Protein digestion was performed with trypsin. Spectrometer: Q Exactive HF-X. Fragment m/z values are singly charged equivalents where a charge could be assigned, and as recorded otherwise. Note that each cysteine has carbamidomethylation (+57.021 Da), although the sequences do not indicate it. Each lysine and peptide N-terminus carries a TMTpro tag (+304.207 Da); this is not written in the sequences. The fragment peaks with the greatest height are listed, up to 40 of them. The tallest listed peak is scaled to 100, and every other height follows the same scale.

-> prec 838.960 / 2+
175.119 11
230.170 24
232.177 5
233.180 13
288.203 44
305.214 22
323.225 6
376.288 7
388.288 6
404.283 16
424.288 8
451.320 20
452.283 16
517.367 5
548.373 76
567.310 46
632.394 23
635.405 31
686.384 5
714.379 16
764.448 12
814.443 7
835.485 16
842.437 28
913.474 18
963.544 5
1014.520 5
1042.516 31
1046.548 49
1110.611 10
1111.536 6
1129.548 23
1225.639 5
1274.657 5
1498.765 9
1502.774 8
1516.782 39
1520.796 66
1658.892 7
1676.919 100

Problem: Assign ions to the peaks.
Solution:
  451.320 y1
  548.373 y2
  635.405 y3
  764.448 y4
  835.485 y5
  963.544 y6
  1110.611 y7
  1225.639 y8
  452.283 b1
  567.310 b2
  714.379 b3
  842.437 b4
  913.474 b5
  1042.516 b6
  1129.548 b7
  1111.536 b7-H2O
  424.288 a1
  686.384 a3
  814.443 a4
  1014.520 a6
  1676.919 p
  305.214 whole tag

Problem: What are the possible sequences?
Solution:
#1 FDFQAESPK (confidence 0.99)

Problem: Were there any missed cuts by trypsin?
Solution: None were missed.